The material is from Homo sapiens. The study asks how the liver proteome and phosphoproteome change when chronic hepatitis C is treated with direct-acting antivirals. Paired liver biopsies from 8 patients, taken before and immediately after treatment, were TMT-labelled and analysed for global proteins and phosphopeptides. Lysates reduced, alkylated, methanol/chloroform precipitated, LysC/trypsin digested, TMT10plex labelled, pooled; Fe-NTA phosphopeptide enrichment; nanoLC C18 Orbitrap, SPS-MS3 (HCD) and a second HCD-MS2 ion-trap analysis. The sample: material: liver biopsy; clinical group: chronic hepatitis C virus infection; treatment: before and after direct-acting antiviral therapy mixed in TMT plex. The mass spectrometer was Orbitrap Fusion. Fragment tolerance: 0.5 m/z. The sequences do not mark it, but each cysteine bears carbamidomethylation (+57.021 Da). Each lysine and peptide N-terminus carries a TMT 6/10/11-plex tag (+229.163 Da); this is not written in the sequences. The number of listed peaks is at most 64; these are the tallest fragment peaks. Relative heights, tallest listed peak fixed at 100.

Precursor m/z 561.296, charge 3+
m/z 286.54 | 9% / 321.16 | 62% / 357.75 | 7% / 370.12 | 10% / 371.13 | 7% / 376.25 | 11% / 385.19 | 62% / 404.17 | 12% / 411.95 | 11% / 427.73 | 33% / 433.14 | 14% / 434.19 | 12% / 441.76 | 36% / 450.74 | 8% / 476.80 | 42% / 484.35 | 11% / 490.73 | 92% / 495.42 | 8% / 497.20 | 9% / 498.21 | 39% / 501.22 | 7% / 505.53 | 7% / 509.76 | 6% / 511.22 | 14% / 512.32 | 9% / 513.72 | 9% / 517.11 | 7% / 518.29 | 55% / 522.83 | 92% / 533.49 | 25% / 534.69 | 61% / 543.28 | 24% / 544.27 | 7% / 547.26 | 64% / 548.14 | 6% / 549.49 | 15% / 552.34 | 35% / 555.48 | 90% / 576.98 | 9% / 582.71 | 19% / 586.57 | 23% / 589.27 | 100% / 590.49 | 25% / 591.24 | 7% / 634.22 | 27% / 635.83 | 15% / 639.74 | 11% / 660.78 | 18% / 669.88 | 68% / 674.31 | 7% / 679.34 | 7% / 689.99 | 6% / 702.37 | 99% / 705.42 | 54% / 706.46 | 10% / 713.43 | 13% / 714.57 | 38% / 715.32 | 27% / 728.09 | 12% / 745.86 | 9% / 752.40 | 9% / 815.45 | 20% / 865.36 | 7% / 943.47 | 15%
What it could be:
1. RWS(+79.97)QLLANSAAR: 0.99
Chemical formula: C67[13C]4H118N22[15N]O22P | Calculated monoisotopic mass: 1680.8664 Da | Matched intensity: 55% | Source protein: Spectrin alpha chain, non-erythrocytic 1 (SPTAN1, Q13813) | Protein positions: 2064-2075 | Stretches of unproven order: R1-S3, S9-R12
Interpreted peaks: 321.16: b3-H3PO4++, 370.12: b3++, 385.19: b4-H3PO4++, 404.17: y4+, 441.76: b5-H3PO4++, 490.73: b5++, 498.21: b6-H3PO4++, 501.22: y5-NH3+, 518.29: y5+, 547.26: b6++, 555.48: p-H2O+++, 582.71: b7++, 589.27: y6+, 639.74: b8++ or y11-H2O++, 669.88: b10-H3PO4++, 674.31: b9-H2O++, 702.37: y7+, 705.42: b11-H3PO4++, 815.45: y8+, 943.47: y9+